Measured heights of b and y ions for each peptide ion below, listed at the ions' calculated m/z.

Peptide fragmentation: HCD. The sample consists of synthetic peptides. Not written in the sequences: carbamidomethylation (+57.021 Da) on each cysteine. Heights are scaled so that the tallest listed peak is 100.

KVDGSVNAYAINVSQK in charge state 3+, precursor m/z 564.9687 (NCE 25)
147.11 : 6 y1
228.17 : 1 b2
244.13 : 1 b5 2+
275.17 : 4 y2
288.16 : 2 y5 2+
293.66 : 2 b6 2+
343.20 : 3 b3
344.70 : 12 y6 2+
350.68 : 12 b7 2+
362.20 : 21 y3
380.22 : 5 y7 2+
386.20 : 35 b8 2+
400.22 : 1 b4
461.27 : 13 y4
461.75 : 15 y8 2+
467.74 : 14 b9 2+
487.25 : 7 b5
497.27 : 2 y9 2+
503.25 : 15 b10 2+
554.29 : 1 y10 2+
559.80 : 2 b11 2+
575.31 : 64 y5
586.32 : 15 b6
616.82 : 3 b12 2+
666.35 : 5 b13 2+
688.40 : 76 y6
700.36 : 38 b7
709.87 : 1 b14 2+
759.44 : 100 y7
771.40 : 86 b8
922.50 : 30 y8
934.46 : 18 b9
993.54 : 7 y9
1005.50 : 28 b10
1107.58 : 1 y10
1118.58 : 3 b11
1232.63 : 2 b12

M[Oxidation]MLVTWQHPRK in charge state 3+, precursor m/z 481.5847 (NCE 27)
147.11 : 4 y1
269.17 : 5 y4 2+
279.08 : 21 b2
303.21 : 1 y2
333.20 : 3 y5 2+
392.17 : 16 b3
400.27 : 31 y3
426.24 : 12 y6 2+
476.76 : 60 y7 2+
491.24 : 2 b4
526.29 : 80 y8 2+
537.33 : 25 y4
582.84 : 100 y9 2+
648.36 : 26 y10 2+
665.38 : 11 y5
851.46 : 6 y6
906.42 : 1 b7
952.51 : 12 y7
1051.58 : 2 y8

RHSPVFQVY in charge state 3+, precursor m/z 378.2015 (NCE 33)
182.08 : 61 y1
191.10 : 4 b3 2+
239.63 : 4 b4 2+
281.15 : 3 y2
289.16 : 39 b5 2+
294.17 : 10 b2
362.70 : 9 b6 2+
381.20 : 21 b3
426.73 : 4 b7 2+
478.25 : 3 b4
577.32 : 100 b5
724.39 : 48 b6
852.45 : 14 b7

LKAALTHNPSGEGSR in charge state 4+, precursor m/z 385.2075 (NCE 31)
131.58 : 1 y2 2+
160.09 : 3 y3 2+
175.12 : 26 y1
192.63 : 1 b4 2+
242.19 : 13 b2
249.18 : 1 b5 2+
262.15 : 16 y2
283.84 : 1 b8 3+
313.22 : 4 b3
319.17 : 100 y3
345.16 : 1 y7 2+
368.23 : 10 b7 2+
384.26 : 5 b4
425.25 : 58 b8 2+
448.22 : 18 y4
473.78 : 3 b9 2+
497.34 : 2 b5
505.24 : 68 y5
545.80 : 3 b11 2+
592.27 : 4 y6
598.39 : 2 b6
610.33 : 2 b12 2+
689.32 : 3 y7
735.45 : 5 b7
803.36 : 1 y8
849.49 : 4 b8

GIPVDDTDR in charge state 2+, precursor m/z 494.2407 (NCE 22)
171.11 : 2 b2
175.12 : 1 y1
268.17 : 1 b3
391.19 : 1 y3
409.19 : 100 y7 2+
506.22 : 1 y4
621.25 : 4 y5
720.32 : 1 y6
817.37 : 11 y7

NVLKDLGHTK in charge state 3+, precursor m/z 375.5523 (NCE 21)
147.11 : 4 y1
193.11 : 2 y3 2+
214.12 : 13 b2
221.62 : 1 y4 2+
248.16 : 4 y2
278.17 : 16 y5 2+
335.68 : 5 y6 2+
385.22 : 1 y3
399.73 : 12 y7 2+
439.25 : 1 b8 2+
442.24 : 11 y4
456.27 : 100 y8 2+
505.80 : 22 y9 2+
555.32 : 5 y5
570.32 : 7 b5
670.35 : 17 y6
798.45 : 3 y7

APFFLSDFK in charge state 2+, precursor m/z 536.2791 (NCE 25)
147.11 : 4 y1
169.10 : 24 b2
294.18 : 39 y2
316.17 : 11 b3
378.70 : 1 y6 2+
409.21 : 2 y3
452.23 : 9 y7 2+
463.23 : 5 b4
496.24 : 12 y4
500.76 : 100 y8 2+
576.32 : 5 b5
609.32 : 22 y5
663.35 : 1 b6
756.39 : 31 y6
778.38 : 16 b7
903.46 : 42 y7
925.45 : 1 b8
1000.51 : 4 y8

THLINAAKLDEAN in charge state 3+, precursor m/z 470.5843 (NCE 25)
133.06 : 100 y1
204.10 : 6 y2
233.14 : 1 b4 2+
239.11 : 23 b2
290.17 : 2 b5 2+
325.68 : 3 b6 2+
333.14 : 1 y3
352.20 : 18 b3
361.20 : 1 b7 2+
416.21 : 1 y8 2+
425.25 : 1 b8 2+
448.17 : 1 y4
465.28 : 9 b4
481.79 : 3 b9 2+
529.78 : 1 y10 2+
539.31 : 15 b10 2+
561.25 : 1 y5
579.32 : 8 b5
586.32 : 1 y11 2+
603.83 : 18 b11 2+
639.35 : 18 b12 2+
650.36 : 10 b6
689.35 : 3 y6
721.40 : 14 b7
760.38 : 1 y7
831.42 : 1 y8
849.49 : 2 b8
945.46 : 1 y9
962.58 : 1 b9
1077.61 : 1 b10
1206.65 : 1 b11

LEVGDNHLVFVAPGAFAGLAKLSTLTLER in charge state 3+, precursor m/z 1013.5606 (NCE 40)
175.12 : 72 y1
243.13 : 52 b2
304.16 : 10 y2
316.19 : 3 y5 2+
342.20 : 3 b3
417.25 : 18 y3
518.29 : 19 y4
530.82 : 9 y9 2+
562.79 : 7 b10 2+
612.32 : 5 b11 2+
628.29 : 5 b6
631.38 : 18 y5
686.91 : 5 y13 2+
696.37 : 4 b13 2+
732.43 : 25 y6
760.45 : 4 y14 2+
765.35 : 71 b7
819.46 : 100 y7
873.00 : 17 y17 2+
878.44 : 59 b8
908.52 : 8 y18 2+
932.54 : 99 y8
954.50 : 4 b19 2+
977.51 : 59 b9
1060.64 : 58 y9
1124.57 : 40 b10
1131.67 : 65 y10
1223.64 : 31 b11
1244.76 : 16 y11
1294.68 : 36 b12
1301.78 : 55 y12
1372.82 : 34 y13
1519.88 : 17 y14
1647.94 : 6 y16
1745.00 : 20 y17
1816.03 : 4 y18

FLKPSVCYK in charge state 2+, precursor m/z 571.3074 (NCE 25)
147.11 : 3 y1
261.16 : 14 b2
310.18 : 3 y2
377.18 : 1 y6 2+
389.25 : 5 b3
416.72 : 1 b7 2+
441.23 : 54 y7 2+
470.21 : 3 y3
486.31 : 1 b4
497.77 : 5 y8 2+
569.28 : 1 y4
573.34 : 1 b5
656.31 : 2 y5
672.41 : 1 b6
753.36 : 100 y6
832.44 : 2 b7
881.45 : 17 y7
994.54 : 1 y8
995.50 : 2 b8

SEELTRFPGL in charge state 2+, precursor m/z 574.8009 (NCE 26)
132.10 : 9 y1
217.08 : 80 b2
286.18 : 62 y3
346.12 : 55 b3
358.68 : 2 b6 2+
402.24 : 2 y7 2+
432.22 : 3 b7 2+
433.24 : 18 y4
459.21 : 9 b4
466.76 : 6 y8 2+
480.74 : 7 b8 2+
531.28 : 1 y9 2+
560.26 : 4 b5
589.35 : 29 y5
690.39 : 87 y6
716.36 : 24 b6
803.48 : 67 y7
863.43 : 62 b7
932.52 : 100 y8
1017.50 : 12 b9